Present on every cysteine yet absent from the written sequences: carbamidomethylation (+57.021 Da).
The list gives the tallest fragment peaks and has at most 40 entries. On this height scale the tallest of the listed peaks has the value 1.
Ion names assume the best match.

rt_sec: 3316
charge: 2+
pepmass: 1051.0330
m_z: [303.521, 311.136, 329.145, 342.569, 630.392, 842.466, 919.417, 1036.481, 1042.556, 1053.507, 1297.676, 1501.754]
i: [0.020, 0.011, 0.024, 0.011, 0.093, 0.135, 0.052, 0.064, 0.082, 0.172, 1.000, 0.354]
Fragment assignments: 630.392: y5, 842.466: y7, 1042.556: y9, 1297.676: y12, 1501.754: y14, 329.145: b4, 311.136: b4-18
Putative IDs: {"EGAAVTAGFPTGAEPDTILQR": 0.90}
Modifications: none
Theoretical neutral mass: 2100.0487 Da
Mass error: +1.3 ppm
Share of listed intensity explained: 84%
Protein match: Leucine--tRNA ligase (CHLRE_06g293582v5, A0A2K3DQF5)
Location: 269-289
Organism: Chlamydomonas reinhardtii
Precursor neutral mass: 2100.051 Da
Residues the ladder does not order: E1-A4, V5-A7, G8-F9, P10-G12, A13-E14, P15-D16, T17-R21

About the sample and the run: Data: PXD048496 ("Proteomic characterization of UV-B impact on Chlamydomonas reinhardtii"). The sample was prepared from Chlamydomonas reinhardtii. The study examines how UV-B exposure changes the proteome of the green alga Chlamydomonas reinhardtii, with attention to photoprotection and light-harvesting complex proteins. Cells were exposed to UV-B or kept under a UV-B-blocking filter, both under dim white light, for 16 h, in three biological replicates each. Sample details: material: cells, membrane-enriched pellet; treatment: control (UV-B blocked); time: 16 h; medium: High Salt Medium. Enzymatic digestion was performed using trypsin. The spectra were recorded on Q Exactive HF.